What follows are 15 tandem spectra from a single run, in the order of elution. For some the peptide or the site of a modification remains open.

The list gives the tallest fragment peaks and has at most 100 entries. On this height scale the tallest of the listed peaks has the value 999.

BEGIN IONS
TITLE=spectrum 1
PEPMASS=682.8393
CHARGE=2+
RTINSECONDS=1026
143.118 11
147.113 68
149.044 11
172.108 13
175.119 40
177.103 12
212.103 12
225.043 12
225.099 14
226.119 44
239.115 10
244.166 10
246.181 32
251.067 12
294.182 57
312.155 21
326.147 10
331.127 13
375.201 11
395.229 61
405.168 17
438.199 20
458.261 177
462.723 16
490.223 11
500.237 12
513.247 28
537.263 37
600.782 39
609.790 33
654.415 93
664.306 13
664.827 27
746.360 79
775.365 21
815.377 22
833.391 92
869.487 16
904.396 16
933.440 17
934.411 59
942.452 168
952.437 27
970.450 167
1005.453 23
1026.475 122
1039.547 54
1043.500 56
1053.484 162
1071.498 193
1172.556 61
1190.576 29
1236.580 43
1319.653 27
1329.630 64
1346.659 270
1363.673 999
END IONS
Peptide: GFGR(+14.02)GGAESHTFK (confidence 80%); alternatively something else (confidence 20%)
Peaks accounted for:
147.113,y1
177.103,a2
294.182,y2
326.147,internal SHT
395.229,y3
600.782,b12-H2O²⁺
609.790,b12²⁺
746.360,b8
815.377,b9-H2O
833.391,b9
933.440,y9
942.452,a10
952.437,b10-H2O
970.450,b10
1043.500,a11
1053.484,b11-H2O
1071.498,b11

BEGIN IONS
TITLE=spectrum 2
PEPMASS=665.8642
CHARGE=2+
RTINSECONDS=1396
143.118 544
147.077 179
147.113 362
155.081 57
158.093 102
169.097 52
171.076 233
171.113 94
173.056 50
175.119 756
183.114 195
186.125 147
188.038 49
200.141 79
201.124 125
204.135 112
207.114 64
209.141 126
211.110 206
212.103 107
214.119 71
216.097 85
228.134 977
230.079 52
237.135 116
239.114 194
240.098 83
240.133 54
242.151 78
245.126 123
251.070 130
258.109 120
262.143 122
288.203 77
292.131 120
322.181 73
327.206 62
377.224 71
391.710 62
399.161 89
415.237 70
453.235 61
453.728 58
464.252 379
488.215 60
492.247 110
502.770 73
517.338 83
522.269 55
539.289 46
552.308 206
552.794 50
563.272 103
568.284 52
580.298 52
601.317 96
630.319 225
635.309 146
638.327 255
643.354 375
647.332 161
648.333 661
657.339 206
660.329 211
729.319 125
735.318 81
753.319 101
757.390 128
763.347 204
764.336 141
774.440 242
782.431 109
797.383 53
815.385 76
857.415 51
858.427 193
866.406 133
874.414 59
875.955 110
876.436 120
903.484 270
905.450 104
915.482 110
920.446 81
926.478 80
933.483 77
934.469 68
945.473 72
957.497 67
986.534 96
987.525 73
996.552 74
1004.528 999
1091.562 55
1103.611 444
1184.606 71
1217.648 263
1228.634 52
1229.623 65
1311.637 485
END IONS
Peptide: LNVTEQEK(+14.02)IDK (confidence 85%); alternatively something else (confidence 15%)
Matched intensity: 31%
Bonds covered: 8 of 10
Peaks accounted for:
147.113,y1
200.141,a2
211.110,b2-NH3
228.134,b2
262.143,y2
327.206,b3
502.770,y8²⁺
517.338,y4
539.289,b5-H2O
552.308,y9²⁺
657.339,p-NH3²⁺
774.440,y6
797.383,b7-NH3
903.484,y7
986.534,y8-H2O
1004.528,y8
1103.611,y9
1184.606,b10
1217.648,y10

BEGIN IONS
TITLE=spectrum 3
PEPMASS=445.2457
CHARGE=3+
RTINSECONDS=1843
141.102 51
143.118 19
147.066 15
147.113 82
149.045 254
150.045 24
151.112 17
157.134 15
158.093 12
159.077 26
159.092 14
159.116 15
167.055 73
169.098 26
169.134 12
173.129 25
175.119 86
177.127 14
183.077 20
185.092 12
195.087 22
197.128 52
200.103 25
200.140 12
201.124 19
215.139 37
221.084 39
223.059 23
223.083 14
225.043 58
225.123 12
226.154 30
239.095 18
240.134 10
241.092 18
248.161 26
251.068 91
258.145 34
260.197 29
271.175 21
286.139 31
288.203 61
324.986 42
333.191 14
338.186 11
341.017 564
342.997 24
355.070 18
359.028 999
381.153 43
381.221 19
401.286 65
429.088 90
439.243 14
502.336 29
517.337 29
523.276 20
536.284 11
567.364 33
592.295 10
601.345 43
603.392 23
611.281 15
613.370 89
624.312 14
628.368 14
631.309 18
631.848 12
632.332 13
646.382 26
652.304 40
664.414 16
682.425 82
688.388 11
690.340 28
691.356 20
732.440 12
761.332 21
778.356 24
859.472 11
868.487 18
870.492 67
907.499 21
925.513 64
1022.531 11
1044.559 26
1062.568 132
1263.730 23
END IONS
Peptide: ASLHGGEPT(-18.01)TIIR (confidence 85%); alternatively ASLHGGEPTT(-18.01)IIR (confidence 5%)
The peaks do not settle the modification site.
Matched intensity: 18%
Bonds covered: 10 of 12
Peaks accounted for, assuming the first:
158.093,y1-NH3
159.077,b2
175.119,y1
271.175,y2-NH3
288.203,y2
401.286,y3
439.243,p-H2O³⁺
502.336,y4
523.276,y10-NH3²⁺
567.364,y5-H2O
624.312,a7
631.848,y12²⁺
652.304,b7
664.414,y6-H2O
682.425,y6
868.487,y8
907.499,y9-H2O
925.513,y9
1044.559,y10-H2O
1062.568,y10

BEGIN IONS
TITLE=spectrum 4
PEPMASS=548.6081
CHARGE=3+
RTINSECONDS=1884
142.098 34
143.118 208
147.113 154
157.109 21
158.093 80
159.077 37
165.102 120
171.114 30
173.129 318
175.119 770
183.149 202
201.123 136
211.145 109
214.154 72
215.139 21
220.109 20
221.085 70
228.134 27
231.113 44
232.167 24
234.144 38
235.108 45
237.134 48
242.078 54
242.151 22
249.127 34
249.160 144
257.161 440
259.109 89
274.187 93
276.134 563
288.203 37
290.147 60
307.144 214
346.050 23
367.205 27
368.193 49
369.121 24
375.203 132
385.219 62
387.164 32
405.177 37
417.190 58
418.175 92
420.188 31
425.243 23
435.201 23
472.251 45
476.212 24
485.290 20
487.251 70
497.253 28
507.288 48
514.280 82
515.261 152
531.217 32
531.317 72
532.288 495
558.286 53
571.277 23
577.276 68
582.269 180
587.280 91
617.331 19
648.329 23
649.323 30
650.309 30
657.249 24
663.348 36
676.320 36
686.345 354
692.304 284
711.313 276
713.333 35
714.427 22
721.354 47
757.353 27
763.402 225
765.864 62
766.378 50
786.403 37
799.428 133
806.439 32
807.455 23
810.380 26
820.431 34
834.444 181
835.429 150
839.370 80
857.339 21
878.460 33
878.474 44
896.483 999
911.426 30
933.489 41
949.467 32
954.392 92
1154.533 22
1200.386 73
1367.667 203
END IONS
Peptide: LYAK(+14.02)TGDAVEFQC(+57.02)K (confidence 80%); alternatively LYAKTGD(+14.02)AVEFQC(+57.02)K (confidence 5%); alternatively something else (confidence 15%)
The peaks do not settle the modification site.
Peaks accounted for, assuming the first:
147.113,y1
249.160,a2
307.144,y2
417.190,y3-H2O
418.175,y3-NH3
435.201,y3
582.269,y4
711.313,y5
757.353,y13-NH3²⁺
763.402,b7
765.864,y13²⁺
806.439,a8
810.380,y6
834.444,b8
1367.667,y12

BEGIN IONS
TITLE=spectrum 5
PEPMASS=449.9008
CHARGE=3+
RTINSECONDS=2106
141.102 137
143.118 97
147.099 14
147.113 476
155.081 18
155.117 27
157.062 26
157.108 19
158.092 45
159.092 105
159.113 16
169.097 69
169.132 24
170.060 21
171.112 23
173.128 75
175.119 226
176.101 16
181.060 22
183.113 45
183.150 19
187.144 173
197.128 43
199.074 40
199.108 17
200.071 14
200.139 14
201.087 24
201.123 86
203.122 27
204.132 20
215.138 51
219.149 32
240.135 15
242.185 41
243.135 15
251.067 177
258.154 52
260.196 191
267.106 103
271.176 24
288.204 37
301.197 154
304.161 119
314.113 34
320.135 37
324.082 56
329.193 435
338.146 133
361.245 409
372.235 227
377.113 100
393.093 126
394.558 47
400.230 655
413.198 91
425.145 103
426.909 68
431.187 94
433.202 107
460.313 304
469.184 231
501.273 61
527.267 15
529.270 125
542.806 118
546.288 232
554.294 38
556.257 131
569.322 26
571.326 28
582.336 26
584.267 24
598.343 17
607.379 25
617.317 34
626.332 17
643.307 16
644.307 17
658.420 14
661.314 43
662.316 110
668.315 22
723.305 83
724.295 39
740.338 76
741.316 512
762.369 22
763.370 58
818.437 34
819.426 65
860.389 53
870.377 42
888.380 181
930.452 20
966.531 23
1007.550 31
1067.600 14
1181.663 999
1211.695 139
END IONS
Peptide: RTAAEN(-17.03)DFVTLK (confidence 70%); alternatively something else (confidence 30%)
Peaks accounted for:
147.113,y1
242.185,y2-H2O
258.154,b2
260.196,y2
301.197,a3
329.193,b3
361.245,y3
372.235,a4
400.230,b4
460.313,y4
529.270,b5
607.379,y5
723.305,b7-H2O
724.295,b7-NH3
741.316,b7
819.426,y7
860.389,a8
870.377,b8-H2O
888.380,b8
930.452,y8-H2O

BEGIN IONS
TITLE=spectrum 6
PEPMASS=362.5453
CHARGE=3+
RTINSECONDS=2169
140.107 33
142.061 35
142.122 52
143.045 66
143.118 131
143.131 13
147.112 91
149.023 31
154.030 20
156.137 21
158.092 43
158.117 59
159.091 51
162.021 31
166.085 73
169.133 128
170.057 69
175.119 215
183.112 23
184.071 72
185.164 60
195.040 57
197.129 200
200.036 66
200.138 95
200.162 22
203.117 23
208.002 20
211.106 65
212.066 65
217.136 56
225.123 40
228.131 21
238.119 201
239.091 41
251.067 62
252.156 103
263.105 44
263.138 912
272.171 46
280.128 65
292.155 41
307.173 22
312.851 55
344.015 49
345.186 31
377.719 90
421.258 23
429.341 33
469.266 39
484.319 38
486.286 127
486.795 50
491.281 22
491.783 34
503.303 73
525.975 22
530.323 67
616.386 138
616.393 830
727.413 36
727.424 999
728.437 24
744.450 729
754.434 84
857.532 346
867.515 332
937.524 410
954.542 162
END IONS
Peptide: NNIQLK(+14.02)WR (confidence 90%)
Matched intensity: 44%
Bonds covered: 6 of 7
Peaks accounted for:
158.092,y1-NH3
159.091,W immonium
175.119,y1
212.066,b2-NH3
252.156,y3²⁺
486.286,y7²⁺
503.303,y3
616.393,y4
727.424,y5-NH3
744.450,y5
857.532,y6
954.542,y7-NH3

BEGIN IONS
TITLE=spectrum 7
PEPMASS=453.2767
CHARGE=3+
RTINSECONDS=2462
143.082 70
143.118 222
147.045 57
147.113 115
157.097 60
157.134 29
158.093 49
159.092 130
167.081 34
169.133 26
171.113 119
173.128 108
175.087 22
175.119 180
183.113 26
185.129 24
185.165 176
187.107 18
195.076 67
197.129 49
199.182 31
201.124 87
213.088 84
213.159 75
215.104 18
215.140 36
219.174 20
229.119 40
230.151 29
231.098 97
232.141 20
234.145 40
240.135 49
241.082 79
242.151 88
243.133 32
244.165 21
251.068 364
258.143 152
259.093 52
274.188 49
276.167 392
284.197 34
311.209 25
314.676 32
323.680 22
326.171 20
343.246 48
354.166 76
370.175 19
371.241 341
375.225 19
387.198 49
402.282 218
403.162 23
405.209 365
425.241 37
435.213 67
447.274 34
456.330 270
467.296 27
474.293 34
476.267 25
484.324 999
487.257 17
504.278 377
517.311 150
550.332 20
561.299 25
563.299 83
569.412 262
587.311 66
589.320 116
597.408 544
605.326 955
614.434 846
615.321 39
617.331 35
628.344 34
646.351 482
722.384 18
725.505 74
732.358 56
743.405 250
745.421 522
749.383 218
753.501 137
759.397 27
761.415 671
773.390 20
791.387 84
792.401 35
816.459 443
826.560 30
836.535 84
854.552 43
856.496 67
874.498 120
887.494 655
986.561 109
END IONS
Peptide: RTLLIK(+27.99)TVETR (confidence 90%)
Matched intensity: 52%
Bonds covered: 8 of 10
Peaks accounted for:
158.093,y1-NH3
173.128,internal TV-CO
175.119,y1
183.113,internal TV-H2O
197.129,internal TL-H2O
201.124,internal TV
213.088,internal ET-H2O
215.140,internal TL
229.119,internal VE
230.151,internal K(+27.99)T-CO
231.098,internal ET
240.135,internal K(+27.99)T-H2O
258.143,internal K(+27.99)T
276.167,y2
343.246,a3
371.241,b3
387.198,y3-H2O
405.209,y3
447.274,p-H2O³⁺
456.330,a4
467.296,b4-NH3
484.324,b4
487.257,y4-NH3
504.278,y4
569.412,a5
587.311,y5-H2O
597.408,b5
605.326,y5
725.505,a6
743.405,y6-H2O
753.501,b6
761.415,y6
836.535,b7-H2O
854.552,b7
856.496,y7-H2O
874.498,y7

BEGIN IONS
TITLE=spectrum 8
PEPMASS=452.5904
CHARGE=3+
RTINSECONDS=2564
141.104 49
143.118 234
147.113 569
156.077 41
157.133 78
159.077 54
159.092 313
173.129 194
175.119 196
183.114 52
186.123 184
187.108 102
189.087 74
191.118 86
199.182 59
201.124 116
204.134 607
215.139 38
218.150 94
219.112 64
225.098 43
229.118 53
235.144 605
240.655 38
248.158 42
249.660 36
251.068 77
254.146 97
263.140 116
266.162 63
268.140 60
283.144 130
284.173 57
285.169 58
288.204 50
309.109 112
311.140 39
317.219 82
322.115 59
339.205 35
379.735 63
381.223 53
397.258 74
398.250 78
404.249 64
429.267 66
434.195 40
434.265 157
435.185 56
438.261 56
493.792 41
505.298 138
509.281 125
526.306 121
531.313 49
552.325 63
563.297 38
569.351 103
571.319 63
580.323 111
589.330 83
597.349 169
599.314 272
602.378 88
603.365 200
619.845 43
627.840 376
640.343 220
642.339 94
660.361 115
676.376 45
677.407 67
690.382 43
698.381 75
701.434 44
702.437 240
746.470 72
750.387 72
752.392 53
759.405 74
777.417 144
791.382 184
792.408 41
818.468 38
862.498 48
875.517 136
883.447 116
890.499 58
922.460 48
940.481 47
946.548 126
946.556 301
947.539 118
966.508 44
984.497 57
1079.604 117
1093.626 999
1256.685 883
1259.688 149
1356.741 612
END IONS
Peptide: VYFAEK(+14.02)VTSLGK (confidence 90%)
Matched intensity: 38%
Bonds covered: 11 of 11
Peaks accounted for:
147.113,y1
186.123,y2-H2O
187.108,y2-NH3
204.134,y2
235.144,a2
263.140,b2
317.219,y3
404.249,y4
438.261,y8²⁺
505.298,y5
619.845,y11-H2O²⁺
746.470,y7
752.392,b6
875.517,y8
946.556,y9
1093.626,y10
1256.685,y11

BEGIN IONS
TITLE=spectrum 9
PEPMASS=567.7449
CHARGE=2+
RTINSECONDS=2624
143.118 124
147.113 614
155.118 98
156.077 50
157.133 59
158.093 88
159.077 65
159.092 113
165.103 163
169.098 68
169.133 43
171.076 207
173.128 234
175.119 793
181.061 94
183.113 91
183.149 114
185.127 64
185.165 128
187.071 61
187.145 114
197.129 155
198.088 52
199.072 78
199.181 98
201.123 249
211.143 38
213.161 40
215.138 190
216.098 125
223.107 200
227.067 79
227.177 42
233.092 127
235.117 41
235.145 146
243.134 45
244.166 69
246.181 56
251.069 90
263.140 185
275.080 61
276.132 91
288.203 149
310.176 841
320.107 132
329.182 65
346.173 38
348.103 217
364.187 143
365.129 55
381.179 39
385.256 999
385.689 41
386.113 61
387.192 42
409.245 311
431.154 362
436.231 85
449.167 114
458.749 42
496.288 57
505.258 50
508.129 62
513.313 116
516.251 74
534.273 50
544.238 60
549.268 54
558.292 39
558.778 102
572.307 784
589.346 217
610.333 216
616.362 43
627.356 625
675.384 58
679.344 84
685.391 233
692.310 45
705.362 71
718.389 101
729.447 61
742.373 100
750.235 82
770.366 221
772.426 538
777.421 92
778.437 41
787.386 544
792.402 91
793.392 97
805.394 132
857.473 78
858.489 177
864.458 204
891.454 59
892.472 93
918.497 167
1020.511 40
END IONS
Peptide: C(+39.99)GFC(+57.02)NQPIR (confidence 70%); alternatively something else (confidence 30%)
Peaks accounted for:
158.093,y1-NH3
175.119,y1
288.203,y2
320.107,a3
348.103,b3
365.129,internal GFC(+57.02)
385.256,y3
496.288,y4-NH3
508.129,b4
513.313,y4
610.333,y5-NH3
627.356,y5
750.235,b6
770.366,y6-NH3
787.386,y6

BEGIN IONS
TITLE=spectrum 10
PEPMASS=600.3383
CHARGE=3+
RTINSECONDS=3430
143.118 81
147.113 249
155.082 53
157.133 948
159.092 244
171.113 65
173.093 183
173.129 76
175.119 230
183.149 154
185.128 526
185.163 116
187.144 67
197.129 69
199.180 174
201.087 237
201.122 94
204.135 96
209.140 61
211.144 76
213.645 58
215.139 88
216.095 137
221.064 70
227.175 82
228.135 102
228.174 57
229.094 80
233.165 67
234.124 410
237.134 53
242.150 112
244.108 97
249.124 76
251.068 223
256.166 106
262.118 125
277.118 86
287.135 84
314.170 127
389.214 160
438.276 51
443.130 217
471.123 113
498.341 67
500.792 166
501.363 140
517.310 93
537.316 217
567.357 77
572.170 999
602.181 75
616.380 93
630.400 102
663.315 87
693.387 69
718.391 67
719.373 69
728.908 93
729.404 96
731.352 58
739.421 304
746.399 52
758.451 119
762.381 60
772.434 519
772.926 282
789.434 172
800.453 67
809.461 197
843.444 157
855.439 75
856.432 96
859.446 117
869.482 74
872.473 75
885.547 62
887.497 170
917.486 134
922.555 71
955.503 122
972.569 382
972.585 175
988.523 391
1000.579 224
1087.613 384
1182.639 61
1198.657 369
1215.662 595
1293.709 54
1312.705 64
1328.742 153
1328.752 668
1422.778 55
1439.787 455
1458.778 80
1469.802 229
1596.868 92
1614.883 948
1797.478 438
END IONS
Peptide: ALASQLQDSLKDLK(+42.01)AR (confidence 65%); alternatively ALASQLQDSLK(+42.01)DLKAR (confidence 20%); alternatively something else (confidence 15%)
The peaks do not settle the modification site.
Peaks accounted for, assuming the first:
143.118,K(ac) immonium
157.133,a2
175.119,y1
185.128,b2
228.174,a3
256.166,b3
287.135,internal ASQ
728.908,y12²⁺
729.404,y12²⁺ iso1
885.547,y7
972.585,y8
1087.613,y9
1215.662,y10
1328.752,y11
1439.787,y12-NH3
1596.868,y14-H2O
1614.883,y14

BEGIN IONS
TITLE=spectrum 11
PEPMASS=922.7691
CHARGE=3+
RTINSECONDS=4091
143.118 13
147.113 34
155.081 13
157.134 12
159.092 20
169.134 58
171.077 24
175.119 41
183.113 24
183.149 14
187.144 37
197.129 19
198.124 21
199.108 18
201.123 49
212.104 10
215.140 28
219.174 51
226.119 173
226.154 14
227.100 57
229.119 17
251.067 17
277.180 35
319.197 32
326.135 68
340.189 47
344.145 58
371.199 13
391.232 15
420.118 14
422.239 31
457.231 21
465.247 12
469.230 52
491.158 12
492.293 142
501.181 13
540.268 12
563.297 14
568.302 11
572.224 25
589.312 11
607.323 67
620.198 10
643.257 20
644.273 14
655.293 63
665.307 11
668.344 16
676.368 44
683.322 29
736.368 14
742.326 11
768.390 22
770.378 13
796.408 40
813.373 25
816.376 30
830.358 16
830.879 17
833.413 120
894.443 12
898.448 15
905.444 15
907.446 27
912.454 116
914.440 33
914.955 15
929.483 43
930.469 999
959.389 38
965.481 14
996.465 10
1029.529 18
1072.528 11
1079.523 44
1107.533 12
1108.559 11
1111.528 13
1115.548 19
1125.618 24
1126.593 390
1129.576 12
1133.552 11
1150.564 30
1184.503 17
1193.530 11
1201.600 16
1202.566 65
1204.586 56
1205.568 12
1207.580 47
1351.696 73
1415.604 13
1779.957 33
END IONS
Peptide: EVDLPEIEADSGC(+57.02)PQPVPPEN(+0.98)GFIR (confidence 99%)
Matched intensity: 67%
Bonds covered: 15 of 24
Peaks accounted for:
169.134,internal PV-CO
175.119,y1
197.129,internal PV
198.124,internal PQ-CO
201.123,a2
226.119,internal PQ
229.119,b2
326.135,b3-H2O
340.189,internal LPE
344.145,b3
391.232,internal PVPP
420.118,internal DSGC(+57.02)
422.239,internal PQPV
457.231,b4
469.230,internal PEIE
492.293,y4
540.268,internal PEIEA
607.323,y5
655.293,internal PEIEAD
665.307,b6-H2O
683.322,b6
736.368,y6
796.408,b7
816.376,y7-NH3
833.413,y7
907.446,b8-H2O
912.454,y8-H2O
930.469,y8
1029.529,y9
1111.528,b10
1126.593,y10
1351.696,y12
1415.604,b13

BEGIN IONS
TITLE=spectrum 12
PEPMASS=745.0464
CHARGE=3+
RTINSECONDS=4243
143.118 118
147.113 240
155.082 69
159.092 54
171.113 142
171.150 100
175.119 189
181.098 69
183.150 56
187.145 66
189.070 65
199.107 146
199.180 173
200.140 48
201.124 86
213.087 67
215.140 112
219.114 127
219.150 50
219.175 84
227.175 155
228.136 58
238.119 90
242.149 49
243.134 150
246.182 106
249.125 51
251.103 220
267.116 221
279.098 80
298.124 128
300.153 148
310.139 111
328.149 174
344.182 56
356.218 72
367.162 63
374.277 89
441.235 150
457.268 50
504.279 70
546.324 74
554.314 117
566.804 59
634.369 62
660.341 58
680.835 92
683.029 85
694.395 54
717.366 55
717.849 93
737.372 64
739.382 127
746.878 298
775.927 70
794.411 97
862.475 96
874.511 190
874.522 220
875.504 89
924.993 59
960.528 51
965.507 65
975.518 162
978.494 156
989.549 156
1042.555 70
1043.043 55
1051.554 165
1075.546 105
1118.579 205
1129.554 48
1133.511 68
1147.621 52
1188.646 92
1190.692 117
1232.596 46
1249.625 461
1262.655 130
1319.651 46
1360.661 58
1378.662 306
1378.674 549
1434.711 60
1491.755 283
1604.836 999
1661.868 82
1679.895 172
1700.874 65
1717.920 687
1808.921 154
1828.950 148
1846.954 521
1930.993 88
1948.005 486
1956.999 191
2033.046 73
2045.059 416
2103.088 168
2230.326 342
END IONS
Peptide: MGPTELLIEMEDWK(+14.02)GDKVK (confidence 85%); alternatively something else (confidence 15%)
Matched intensity: 56%
Bonds covered: 16 of 18
Peaks accounted for:
147.113,y1
155.082,internal GP
159.092,W immonium
171.113,internal PT-CO
181.098,internal PT-H2O
189.070,b2
199.107,internal PT
199.180,internal LL-CO
200.140,internal K(+14.02)G
215.140,internal EL-CO
227.175,internal LL
243.134,internal EL
246.182,y2
310.139,internal PTE-H2O
328.149,internal PTE
344.182,internal TEL
356.218,internal ELL
374.277,y3
441.235,internal PTEL
457.268,internal TELL
546.324,y5
680.835,y11-H2O²⁺
737.372,y12-H2O²⁺
739.382,p-NH3³⁺
794.411,y13-NH3²⁺
874.511,y7
965.507,y16-H2O²⁺
989.549,y8
1042.555,y18-H2O²⁺
1043.043,y18-NH3²⁺
1051.554,y18²⁺
1118.579,y9
1232.596,y10-NH3
1249.625,y10
1360.661,y11-H2O
1378.662,y11
1491.755,y12
1604.836,y13
1700.874,y14-NH3
1717.920,y14
1828.950,y15-H2O
1846.954,y15
1930.993,y16-NH3
1948.005,y16
2045.059,y17

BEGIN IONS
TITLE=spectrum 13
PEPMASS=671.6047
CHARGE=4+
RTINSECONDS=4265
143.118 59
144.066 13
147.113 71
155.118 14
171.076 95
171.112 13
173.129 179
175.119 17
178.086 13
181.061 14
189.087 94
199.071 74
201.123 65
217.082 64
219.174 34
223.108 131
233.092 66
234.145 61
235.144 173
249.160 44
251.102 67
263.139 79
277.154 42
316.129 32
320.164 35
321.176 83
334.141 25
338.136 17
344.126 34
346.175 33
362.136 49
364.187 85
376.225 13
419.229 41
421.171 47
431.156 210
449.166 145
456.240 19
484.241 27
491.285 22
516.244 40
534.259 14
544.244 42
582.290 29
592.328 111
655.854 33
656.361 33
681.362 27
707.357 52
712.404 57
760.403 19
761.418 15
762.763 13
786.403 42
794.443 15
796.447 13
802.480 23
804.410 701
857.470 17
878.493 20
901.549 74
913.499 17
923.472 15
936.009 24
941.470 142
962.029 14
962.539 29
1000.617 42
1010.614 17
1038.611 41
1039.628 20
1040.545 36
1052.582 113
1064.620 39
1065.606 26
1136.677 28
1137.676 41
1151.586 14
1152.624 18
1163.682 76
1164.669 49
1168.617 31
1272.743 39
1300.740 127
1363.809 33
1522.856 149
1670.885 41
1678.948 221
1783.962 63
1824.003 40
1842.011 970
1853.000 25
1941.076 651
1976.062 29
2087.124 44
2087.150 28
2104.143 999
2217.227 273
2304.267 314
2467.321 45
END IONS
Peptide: ESYSIYVYKVLK(+42.01)QVHPDTGISSK (confidence 45%); alternatively ESYSIYVYK(+42.01)VLKQVHPDTGISSK (confidence 40%); alternatively something else (confidence 15%)
The peaks do not settle the modification site.
Peaks accounted for, assuming the first:
143.118,K(ac) immonium
147.113,y1
171.112,internal GI
173.129,internal SI-CO
189.087,a2
199.071,b2-H2O
201.123,internal SI
217.082,b2
223.108,internal SY-CO
233.092,internal SY-H2O
234.145,y2
235.144,internal YV-CO
249.160,internal IY-CO
251.102,internal SY
263.139,internal YV
277.154,internal IY
321.176,y3
338.136,internal SYS
346.175,internal YSI-H2O
362.136,b3-H2O
364.187,internal YSI
376.225,internal IYV
449.166,b4-H2O
484.241,internal PDTGI
491.285,y5
592.328,y6
707.357,y7
786.403,y8-H2O
804.410,y8
941.470,y9
962.029,y17-H2O²⁺
962.539,y17-NH3²⁺
1040.545,y10
1052.582,y18²⁺
1152.624,y20²⁺
1678.948,y15
1824.003,y16-H2O
1842.011,y16
1941.076,y17
2087.124,y18-NH3
2104.143,y18
2217.227,y19
2304.267,y20
2467.321,y21

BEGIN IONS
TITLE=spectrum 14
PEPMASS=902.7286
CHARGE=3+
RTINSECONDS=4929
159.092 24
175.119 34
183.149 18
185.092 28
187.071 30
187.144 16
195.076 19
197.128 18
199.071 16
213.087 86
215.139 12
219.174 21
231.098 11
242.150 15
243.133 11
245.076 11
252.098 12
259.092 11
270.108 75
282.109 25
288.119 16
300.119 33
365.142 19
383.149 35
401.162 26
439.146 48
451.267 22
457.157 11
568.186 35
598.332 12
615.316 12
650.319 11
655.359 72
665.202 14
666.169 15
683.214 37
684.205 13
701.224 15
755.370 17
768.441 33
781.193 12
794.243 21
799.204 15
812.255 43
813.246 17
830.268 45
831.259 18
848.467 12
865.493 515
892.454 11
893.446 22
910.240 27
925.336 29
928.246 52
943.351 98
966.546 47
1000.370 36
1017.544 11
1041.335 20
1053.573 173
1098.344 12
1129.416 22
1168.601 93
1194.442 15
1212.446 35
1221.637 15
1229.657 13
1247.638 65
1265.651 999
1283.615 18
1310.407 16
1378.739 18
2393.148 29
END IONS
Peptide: EES(+79.97)EEDELGETLPDSTPLGFYLR (confidence 98%)
Matched intensity: 80%
Bonds covered: 16 of 22
Peaks accounted for:
175.119,y1
185.092,internal PD-CO
187.071,internal GE
187.144,internal TL-CO
197.128,internal TL-H2O
213.087,internal PD
215.139,internal TL
231.098,a2
243.133,internal EL
245.076,internal ED
259.092,b2
270.108,internal GET-H2O
282.109,internal PDS-H2O
288.119,internal GET
300.119,internal PDS
451.267,y3
457.157,b4-H3PO4
598.332,y4
655.359,y5
666.169,b5-H2O
701.224,b6-H3PO4
768.441,y6
781.193,b6-H2O
799.204,b6
830.268,b7-H3PO4
848.467,y7-NH3
865.493,y7
910.240,b7-H2O
928.246,b7
943.351,b8-H3PO4
966.546,y8
1000.370,b9-H3PO4
1041.335,b8
1053.573,y9
1098.344,b9
1129.416,b10-H3PO4
1168.601,y10
1247.638,y11-H2O
1265.651,y11
1378.739,y12

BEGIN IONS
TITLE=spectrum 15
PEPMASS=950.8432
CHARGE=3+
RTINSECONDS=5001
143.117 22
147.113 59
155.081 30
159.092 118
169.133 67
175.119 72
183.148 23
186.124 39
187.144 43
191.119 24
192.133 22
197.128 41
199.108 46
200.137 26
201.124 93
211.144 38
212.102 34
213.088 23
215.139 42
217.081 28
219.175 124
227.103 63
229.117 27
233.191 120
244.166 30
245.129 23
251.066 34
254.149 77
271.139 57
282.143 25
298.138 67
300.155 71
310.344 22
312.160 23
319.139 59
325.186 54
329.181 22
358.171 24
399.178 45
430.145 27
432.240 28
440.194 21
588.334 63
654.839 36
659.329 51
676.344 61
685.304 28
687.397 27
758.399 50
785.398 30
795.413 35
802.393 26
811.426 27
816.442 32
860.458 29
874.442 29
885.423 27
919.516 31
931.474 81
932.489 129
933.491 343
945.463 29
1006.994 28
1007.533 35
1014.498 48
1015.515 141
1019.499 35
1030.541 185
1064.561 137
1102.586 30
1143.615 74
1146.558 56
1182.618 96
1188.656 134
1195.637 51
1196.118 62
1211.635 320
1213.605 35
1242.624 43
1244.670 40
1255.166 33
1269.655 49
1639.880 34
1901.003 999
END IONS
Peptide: K(+14.02)LDSLTTSFGFPVGAATLVDEVGVDVAK (confidence 85%); alternatively something else (confidence 15%)
Matched intensity: 26%
Bonds covered: 14 of 27
Peaks accounted for:
147.113,y1
200.137,y2-H2O
201.124,y2-NH3
254.149,internal PVG
325.186,internal PVGA
432.240,y4
588.334,y6
654.839,b12²⁺
687.397,y7
795.413,b16-NH3²⁺
811.426,y17-H2O²⁺
816.442,y8
860.458,b8
931.474,y9
1007.533,b9
1030.541,y10
1064.561,b10
1143.615,y11
1211.635,b11
1244.670,y12
1639.880,y17

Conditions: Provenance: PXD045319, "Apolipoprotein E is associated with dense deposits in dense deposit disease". The sample was sourced from Homo sapiens. The study compares the glomerular proteome of two forms of C3 glomerulopathy, dense deposit disease and C3 glomerulonephritis, to explain why deposits appear dense only in dense deposit disease. Glomeruli were laser-microdissected from kidney biopsies of patient cases and controls and analysed by label-free LC-MS/MS. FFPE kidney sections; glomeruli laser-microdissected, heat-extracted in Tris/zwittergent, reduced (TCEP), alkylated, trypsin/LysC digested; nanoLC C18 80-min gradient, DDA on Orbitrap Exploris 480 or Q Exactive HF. Sample conditions: material: laser-microdissected glomeruli (FFPE kidney biopsy); clinical group: C3 glomerulonephritis. Enzyme used for proteolysis: trypsin.